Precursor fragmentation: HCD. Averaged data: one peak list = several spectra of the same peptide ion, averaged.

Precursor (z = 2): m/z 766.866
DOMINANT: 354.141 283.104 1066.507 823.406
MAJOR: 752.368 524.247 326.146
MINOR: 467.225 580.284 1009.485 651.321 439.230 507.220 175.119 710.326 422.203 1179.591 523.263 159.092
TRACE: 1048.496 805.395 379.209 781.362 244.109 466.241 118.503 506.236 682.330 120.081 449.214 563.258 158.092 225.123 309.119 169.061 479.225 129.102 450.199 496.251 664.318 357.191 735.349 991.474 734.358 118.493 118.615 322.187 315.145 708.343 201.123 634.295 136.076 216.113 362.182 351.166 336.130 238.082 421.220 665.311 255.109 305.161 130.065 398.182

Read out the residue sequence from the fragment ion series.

At charge 2+, a precursor m/z of 766.866 gives a neutral mass of 1531.717 Da.

Take water plus a proton (19.018) as the start and read the y series from the C-terminus:
y1 175.119: +156.101 = R
y2 322.187: +147.068 = F
y3 379.209: +57.022 = G
y4 466.241: +87.032 = S
y5 523.263: +57.022 = G
y6 580.284: +57.021 = G
y7 651.321: +71.037 = A
y8 752.368: +101.047 = T
y9 823.406: +71.038 = A
y10 1009.485: +186.079 = W
y11 1066.507: +57.022 = G
y12 1179.591: +113.084 = L/I
Last y ion to whole peptide (MH+): 353.13 = an unresolved gap

The b-ion series, read from the N-terminus, with a start of 1.007 (one proton):
b? 169.061: +168.054 = an unresolved gap
b? 283.104: +114.043 = N
b? 354.141: +71.037 = A
b? 467.225: +113.084 = L/I
b? 524.247: +57.022 = G
b? 710.326: +186.079 = W
b? 781.362: +71.036 = A

Reading, N- to C-terminus: <168.054>NALGWATAGGSGFR (unresolved stretches are given as masses). I and L are not distinguished.

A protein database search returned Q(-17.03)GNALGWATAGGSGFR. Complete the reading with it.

Q(-17.03)G weighs 168.053, for the gap of 168.054.
Calculated mass 1531.717 Da; observed 1531.717 Da.

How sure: high
Fragment assignments: 120.081 [Imm-F], 158.092 [y(1)-NH3], 159.092 [Imm-W], 169.061 [b(2)], 175.119 [y(1)], 216.113 [int(GW-CO)], 244.109 [int(GW)], 255.109 [a(3)], 283.104 [b(3)], 305.161 [y(2)-NH3], 315.145 [int(GWA)], 322.187 [y(2)], 326.146 [a(4)], 336.130 [b(4)-H2O], 354.141 [b(4)], 357.191 [int(LGW)], 362.182 [y(3)-NH3], 379.209 [y(3)], 439.230 [a(5)], 449.214 [b(5)-H2O], 450.199 [b(5)-NH3], 466.241 [y(4)], 467.225 [b(5)], 496.251 [a(6)], 506.236 [b(6)-H2O], 507.220 [b(6)-NH3], 523.263 [y(5)], 524.247 [b(6)], 563.258 [y(6)-NH3], 580.284 [y(6)], 634.295 [y(7)-NH3], 651.321 [y(7)], 682.330 [a(7)], 710.326 [b(7)], 734.358 [y(8)-H2O], 735.349 [y(8)-NH3], 752.368 [y(8)], 781.362 [b(8)], 805.395 [y(9)-H2O], 823.406 [y(9)], 991.474 [y(10)-H2O], 1009.485 [y(10)], 1048.496 [y(11)-H2O], 1066.507 [y(11)], 1179.591 [y(12)]